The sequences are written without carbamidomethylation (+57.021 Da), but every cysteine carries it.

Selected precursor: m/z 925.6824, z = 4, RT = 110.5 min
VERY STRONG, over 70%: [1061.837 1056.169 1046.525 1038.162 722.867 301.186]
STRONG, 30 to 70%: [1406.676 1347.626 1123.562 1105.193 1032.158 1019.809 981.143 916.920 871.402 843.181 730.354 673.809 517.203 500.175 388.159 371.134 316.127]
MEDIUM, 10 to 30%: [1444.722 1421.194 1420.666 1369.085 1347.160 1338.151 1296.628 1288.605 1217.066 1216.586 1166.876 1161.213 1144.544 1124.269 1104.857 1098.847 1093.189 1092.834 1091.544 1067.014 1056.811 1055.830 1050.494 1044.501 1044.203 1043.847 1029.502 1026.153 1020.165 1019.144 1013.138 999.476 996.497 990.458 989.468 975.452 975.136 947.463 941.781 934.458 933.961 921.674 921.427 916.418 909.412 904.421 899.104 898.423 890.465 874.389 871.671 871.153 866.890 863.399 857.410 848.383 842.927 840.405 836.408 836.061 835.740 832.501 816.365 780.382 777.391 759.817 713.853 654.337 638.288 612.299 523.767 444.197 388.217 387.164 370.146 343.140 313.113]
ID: SNWEAGNTFTCSVLHEGLHN(+0.98)HHTEKSLSHSPGK 0.95
Chemical formula: C158H235N49O53S; Calculated monoisotopic mass: 3698.6921 Da; Mass error: +2.3 ppm; Residues the ladder does not order: S1-N2, S12-V13, H15-E16, G17-H19, H22-L27, S28-H29, P31-K33
Fragment ions: 301.186 (y3), 370.146 (b3-18), 371.134 (b3-17), 387.164 (int WEA), 388.159 (b3), 388.217 (y4), 500.175 (b4-17), 517.203 (b4), 612.299 (y6), 654.337 (y12^2), 713.853 (y13-18^2), 722.867 (y13^2), 780.382 (y14^2), 840.405 (y15-17^2), 898.423 (y24^3), 921.427 (parent-17^4), 921.674 (parent-17^4 isotope), 933.961 (y17^2), 934.458 (y17^2 isotope), 947.463 (y25^3), 981.143 (y26^3), 989.468 (y18-18^2), 1019.144 (y27^3), 1038.162 (y28^3), 1061.837 (y29^3), 1067.014 (y19^2), 1104.857 (y30^3), 1105.193 (y30^3 isotope), 1123.562 (y20^2), 1166.876 (y31^3), 1216.586 (y22^2), 1296.628 (y23^2), 1338.151 (y24-18^2), 1347.160 (y24^2), 1420.666 (y25^2), 1444.722 (y13)

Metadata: Species listed for the study: Homo sapiens and Mus musculus. Digestion: trypsin. These spectra were measured on Q Exactive.